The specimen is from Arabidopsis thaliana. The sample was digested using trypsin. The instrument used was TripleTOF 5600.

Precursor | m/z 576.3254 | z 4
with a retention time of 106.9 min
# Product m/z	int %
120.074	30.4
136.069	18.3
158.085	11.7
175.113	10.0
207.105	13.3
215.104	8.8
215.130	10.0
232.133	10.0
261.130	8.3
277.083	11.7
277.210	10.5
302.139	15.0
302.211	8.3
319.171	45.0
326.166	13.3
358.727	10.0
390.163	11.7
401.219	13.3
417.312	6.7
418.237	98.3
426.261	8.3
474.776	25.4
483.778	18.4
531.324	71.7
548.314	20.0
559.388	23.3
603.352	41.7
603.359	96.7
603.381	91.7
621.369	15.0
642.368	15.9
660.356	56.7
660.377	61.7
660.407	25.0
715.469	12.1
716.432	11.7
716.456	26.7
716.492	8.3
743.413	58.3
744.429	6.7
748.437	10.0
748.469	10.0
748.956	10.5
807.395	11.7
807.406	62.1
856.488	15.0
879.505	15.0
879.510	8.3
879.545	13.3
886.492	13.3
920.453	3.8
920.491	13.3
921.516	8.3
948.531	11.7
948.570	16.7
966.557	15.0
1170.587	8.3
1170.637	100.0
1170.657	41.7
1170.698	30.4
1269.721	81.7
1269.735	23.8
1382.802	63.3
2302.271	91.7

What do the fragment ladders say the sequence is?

Precursor at m/z 576.3254 and 4+, hence neutral mass 2301.272 Da.

y series, C-terminal residue first, counted from water plus a proton (19.018):
y? 319.171: +300.153 = a gap, left open
y? 418.237: +99.066 = V
y? 531.324: +113.087 = L/I
y? 660.377: +129.053 = E
y? 807.406: +147.029 = M(+15.99)
y? 920.491: +113.085 = L/I
MH+ - last y ion: 1381.79 = a gap, left open

b series (read from the N-terminus; start 1.007, a proton):
b1 417.312: +416.305 = K(+144.10) with the terminal +144.10
b? 603.381: +186.069 = maybe W, or A + D, or E + G; order not shown
b? 716.456: +113.075 = L/I
b? 879.510: +163.054 = Y
b? 966.557: +87.047 = S
b? 1170.637: +204.080 = maybe F + G; order not shown
b? 1269.721: +99.084 = V
b? 1382.802: +113.081 = L/I

Result: [iTRAQ4plex]-K[iTRAQ4plex][186.069 Da]LYS[204.080 Da]VLLM[Oxidation]ELV[300.153 Da], incomplete where a mass is shown. Each L may be isoleucine.

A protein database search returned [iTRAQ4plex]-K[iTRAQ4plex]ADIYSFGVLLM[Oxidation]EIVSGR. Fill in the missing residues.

AD accounts for the 186.069 gap (calc. 186.064).
FG accounts for the 204.080 gap (calc. 204.090).
SGR accounts for the 300.153 gap (calc. 300.155).
Calculated mass 2301.265 Da; observed 2301.272 Da.

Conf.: 99%
Fragment annotation:
- y3 +SGR, 319.171
- y4 +V, 418.237
- y5 +I, 531.324
- y6 +E, 660.377
- y7 +M[Oxidation], 807.406
- y8 +L, 920.491
- b1 +[iTRAQ4plex]-K[iTRAQ4plex], 417.312
- b3 +AD, 603.381
- b4 +I, 716.456
- b4++, 358.727
- b5 +Y, 879.510
- b6 +S, 966.557
- b6++, 483.778
- b8 +FG, 1170.637
- b9 +V, 1269.721
- b10 +L, 1382.802
- b11++ +L, 748.437
- b13++ +M[Oxidation]E, 886.492
- y4-NH3, 401.219
- y6-H2O, 642.368
- y8-CH4SO, 856.488
- y12-NH3++, 660.356
- b6-H2O, 948.531
- b6-H2O++, 474.776
- b7-H2O++, 548.314
- precursor, 2302.271